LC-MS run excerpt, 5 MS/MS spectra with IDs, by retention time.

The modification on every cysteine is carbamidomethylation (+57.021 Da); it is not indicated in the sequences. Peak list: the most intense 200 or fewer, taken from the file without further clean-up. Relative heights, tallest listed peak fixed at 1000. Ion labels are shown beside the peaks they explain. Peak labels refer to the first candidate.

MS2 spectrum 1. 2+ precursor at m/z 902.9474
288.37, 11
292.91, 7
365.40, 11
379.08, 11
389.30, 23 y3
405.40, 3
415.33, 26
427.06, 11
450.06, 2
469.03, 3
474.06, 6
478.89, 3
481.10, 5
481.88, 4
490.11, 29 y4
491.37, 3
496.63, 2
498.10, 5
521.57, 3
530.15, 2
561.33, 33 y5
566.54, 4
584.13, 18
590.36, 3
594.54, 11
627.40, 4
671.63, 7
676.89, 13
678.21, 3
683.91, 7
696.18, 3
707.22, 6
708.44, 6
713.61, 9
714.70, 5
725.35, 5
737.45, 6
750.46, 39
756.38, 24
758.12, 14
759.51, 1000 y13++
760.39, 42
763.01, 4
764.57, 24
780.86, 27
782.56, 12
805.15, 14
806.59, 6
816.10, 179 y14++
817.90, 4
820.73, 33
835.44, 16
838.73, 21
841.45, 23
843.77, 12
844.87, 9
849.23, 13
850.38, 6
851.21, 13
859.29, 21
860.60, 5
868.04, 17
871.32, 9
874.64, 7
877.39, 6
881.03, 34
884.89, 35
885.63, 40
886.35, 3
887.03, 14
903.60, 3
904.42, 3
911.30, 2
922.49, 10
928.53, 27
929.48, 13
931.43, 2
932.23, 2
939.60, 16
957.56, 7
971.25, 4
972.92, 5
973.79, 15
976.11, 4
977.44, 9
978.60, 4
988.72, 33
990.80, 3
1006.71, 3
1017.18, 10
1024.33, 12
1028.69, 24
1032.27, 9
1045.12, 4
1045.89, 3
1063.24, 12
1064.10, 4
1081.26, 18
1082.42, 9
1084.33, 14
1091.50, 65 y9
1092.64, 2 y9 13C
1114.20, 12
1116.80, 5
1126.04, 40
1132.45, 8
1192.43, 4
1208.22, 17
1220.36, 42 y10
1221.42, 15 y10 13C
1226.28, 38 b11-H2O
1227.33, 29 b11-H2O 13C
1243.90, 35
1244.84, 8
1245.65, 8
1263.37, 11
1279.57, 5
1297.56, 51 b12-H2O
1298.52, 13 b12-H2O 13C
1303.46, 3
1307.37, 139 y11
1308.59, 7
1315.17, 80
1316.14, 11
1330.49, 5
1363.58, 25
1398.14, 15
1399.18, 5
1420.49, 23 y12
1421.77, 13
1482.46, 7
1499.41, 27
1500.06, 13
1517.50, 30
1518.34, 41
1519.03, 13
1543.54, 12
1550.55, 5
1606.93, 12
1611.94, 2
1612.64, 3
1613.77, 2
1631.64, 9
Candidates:
  SSIPLSEM(diox)FGYATTLR (prob. 0.90)
Calculated mass: 1803.8713 Da | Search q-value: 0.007 | Neutral mass: 1803.880 Da | Order not fixed by the main ion series: M8-Y11, T14-R16

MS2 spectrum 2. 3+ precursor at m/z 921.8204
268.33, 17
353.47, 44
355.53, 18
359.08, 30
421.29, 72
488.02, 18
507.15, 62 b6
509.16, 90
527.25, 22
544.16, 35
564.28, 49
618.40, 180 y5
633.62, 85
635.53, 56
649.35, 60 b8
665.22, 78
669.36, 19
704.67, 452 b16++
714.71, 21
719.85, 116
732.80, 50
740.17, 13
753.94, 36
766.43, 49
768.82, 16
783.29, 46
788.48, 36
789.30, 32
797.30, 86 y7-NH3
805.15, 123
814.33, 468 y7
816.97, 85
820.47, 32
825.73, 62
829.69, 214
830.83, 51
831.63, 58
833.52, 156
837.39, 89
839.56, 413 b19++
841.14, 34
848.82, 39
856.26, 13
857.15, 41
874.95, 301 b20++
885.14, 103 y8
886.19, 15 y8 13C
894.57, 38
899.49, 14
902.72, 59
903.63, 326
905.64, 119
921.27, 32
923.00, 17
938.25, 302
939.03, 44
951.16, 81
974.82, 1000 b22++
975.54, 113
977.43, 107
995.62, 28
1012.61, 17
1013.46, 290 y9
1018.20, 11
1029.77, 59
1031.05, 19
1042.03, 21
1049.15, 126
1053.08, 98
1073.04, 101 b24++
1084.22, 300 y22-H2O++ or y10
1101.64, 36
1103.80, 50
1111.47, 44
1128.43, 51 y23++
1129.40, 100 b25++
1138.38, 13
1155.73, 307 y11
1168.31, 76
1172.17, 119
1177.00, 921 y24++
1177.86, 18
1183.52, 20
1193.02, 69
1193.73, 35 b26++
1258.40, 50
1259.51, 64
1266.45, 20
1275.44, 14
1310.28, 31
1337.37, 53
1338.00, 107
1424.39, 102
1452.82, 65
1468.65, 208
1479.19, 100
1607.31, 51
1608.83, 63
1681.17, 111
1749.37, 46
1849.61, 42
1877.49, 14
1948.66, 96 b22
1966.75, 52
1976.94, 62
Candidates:
  AAPAVPAAGFNPAAMAAQAAQAPVLQETK as its M+1 isotope (prob. 0.90)
Calculated mass: 2761.4221 Da | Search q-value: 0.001 | Neutral mass: 2762.439 Da (M+1 peak) | Order not fixed by the main ion series: A1-V5, G9-A16, A17-Q18, P23-V24, E27-K29

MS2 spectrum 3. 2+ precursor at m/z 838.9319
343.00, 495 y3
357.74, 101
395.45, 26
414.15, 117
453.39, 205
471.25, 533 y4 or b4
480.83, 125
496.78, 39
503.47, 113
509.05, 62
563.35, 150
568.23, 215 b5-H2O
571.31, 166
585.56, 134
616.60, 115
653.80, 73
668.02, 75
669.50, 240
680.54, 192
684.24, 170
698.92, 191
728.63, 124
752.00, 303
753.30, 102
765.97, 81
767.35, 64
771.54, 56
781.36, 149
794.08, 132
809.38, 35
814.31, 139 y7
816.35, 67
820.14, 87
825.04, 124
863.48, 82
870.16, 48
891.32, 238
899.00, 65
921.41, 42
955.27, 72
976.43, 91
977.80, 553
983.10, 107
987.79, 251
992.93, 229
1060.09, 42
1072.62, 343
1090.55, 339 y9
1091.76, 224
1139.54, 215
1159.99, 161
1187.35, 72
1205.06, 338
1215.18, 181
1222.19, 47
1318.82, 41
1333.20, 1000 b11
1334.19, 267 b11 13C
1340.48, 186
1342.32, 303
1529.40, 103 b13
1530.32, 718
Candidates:
  DELLDLYDDIQPVK as its M+1 isotope (prob. 0.99)
Calculated mass: 1674.8352 Da | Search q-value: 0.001 | Neutral mass: 1675.849 Da (M+1 peak) | Order not fixed by the main ion series: D1-D5, L6-Y7, D8-Q11, P12-V13

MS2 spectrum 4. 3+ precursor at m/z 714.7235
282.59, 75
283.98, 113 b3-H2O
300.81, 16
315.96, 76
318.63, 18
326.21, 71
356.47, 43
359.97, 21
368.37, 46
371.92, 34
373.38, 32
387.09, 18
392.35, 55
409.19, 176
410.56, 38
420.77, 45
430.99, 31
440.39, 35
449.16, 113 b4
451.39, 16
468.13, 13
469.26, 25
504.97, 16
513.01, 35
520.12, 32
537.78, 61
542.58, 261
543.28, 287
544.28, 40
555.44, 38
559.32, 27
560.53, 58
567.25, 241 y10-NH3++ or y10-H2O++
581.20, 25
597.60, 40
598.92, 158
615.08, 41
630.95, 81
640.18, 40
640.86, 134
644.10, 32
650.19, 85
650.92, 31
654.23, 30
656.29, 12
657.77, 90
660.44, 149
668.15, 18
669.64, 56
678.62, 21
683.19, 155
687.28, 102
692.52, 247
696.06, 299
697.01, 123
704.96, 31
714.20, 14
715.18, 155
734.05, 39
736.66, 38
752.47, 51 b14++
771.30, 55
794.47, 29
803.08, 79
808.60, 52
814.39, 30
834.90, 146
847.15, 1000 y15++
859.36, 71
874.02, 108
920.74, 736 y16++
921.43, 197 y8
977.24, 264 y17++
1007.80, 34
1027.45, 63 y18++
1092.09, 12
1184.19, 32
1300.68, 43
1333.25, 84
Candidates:
  STIFPQFIGQTIAVYDGRK as its M+1 isotope (prob. 0.99)
Calculated mass: 2140.1317 Da | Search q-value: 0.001 | Neutral mass: 2141.149 Da (M+1 peak) | Order not fixed by the main ion series: P5-T11, I12-V14, Y15-K19

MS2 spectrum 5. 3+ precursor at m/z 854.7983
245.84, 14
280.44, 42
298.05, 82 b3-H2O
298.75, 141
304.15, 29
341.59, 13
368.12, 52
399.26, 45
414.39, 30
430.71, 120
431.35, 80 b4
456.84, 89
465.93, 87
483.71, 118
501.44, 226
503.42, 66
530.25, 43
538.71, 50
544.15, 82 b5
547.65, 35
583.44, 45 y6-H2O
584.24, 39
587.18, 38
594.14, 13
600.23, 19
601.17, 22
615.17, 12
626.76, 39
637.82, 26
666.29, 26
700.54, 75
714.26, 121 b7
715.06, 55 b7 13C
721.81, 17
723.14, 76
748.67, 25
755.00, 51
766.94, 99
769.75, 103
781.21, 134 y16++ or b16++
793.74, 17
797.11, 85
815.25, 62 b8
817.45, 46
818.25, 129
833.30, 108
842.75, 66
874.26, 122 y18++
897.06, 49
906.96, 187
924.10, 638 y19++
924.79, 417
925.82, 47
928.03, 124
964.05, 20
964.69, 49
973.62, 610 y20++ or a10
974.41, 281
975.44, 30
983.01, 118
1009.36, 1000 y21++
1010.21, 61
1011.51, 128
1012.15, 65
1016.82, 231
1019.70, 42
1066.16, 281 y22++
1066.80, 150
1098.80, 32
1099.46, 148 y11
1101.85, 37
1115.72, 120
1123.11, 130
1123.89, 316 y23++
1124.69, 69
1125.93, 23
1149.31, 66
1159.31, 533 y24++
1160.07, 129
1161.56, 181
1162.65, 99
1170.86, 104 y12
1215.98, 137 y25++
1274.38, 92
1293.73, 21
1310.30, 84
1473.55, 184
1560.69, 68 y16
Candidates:
  MLADLAVTDAAAFTAVAEQAKAALAK as its M+1 isotope (prob. 0.98)
Calculated mass: 2560.3571 Da | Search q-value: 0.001 | Neutral mass: 2561.373 Da (M+1 peak) | Order not fixed by the main ion series: A6-V7, D9-A10, A11-T14, V16-K26

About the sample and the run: Taxonomy: Trichococcus patagoniensis. The sample: strain: DSM 18806T; material: cells; treatment: growth at 0 °C; extract: French press lysate, in-gel tryptic digest; fraction: gel slice a. Digest: trypsin. The instrument in this experiment was LTQ Orbitrap; ions were fragmented by CID. Low-resolution MS/MS; allow 0.5 m/z on fragment masses.